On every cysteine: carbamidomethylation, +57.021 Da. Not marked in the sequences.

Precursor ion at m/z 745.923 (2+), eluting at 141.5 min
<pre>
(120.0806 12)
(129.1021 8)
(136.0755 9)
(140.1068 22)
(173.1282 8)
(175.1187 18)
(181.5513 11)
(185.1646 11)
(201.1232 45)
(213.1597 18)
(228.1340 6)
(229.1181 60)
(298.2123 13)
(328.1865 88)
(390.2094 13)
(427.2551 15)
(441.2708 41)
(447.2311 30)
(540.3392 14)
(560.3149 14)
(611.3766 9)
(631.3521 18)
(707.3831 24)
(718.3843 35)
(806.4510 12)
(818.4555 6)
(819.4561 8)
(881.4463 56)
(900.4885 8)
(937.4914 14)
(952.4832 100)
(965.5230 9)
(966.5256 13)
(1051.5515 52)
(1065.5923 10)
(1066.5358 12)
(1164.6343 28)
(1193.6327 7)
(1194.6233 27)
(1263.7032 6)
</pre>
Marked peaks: 120.0806 -> imm. F, 175.1187 -> y1, 298.2123 -> b2, 427.2551 -> b3, 818.4555 -> y8, 965.5230 -> y9, 1193.6327 -> y11
Call: LK[Propionyl]EVFSMAGVVVR (prob. 35%); else something unlisted (prob. 65%)

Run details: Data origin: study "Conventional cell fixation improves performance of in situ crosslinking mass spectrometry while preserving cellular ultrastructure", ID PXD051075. Species in the dataset: Escherichia coli and Homo sapiens. The study tests whether pre-fixing cells with 4% formaldehyde, optionally followed by Triton X-100 permeabilization, preserves cell structure and improves in situ protein labeling and crosslinking for crosslinking mass spectrometry. These runs are monovalent NHS-ester labeling experiments in A549 lung carcinoma cells, comparing live cells with formaldehyde-fixed and fixed plus permeabilized cells, to measure the percent of the proteome labeled. Recorded for this sample: strain: A549; material: cells; treatment: 4% formaldehyde fixation; dose: 1 mM labeling reagent; time: 30 min labeling; medium: Ham's F-12K with 10% FBS. The proteins had been digested by trypsin. The mass spectrometer used was Orbitrap Eclipse, with HCD as the fragmentation method.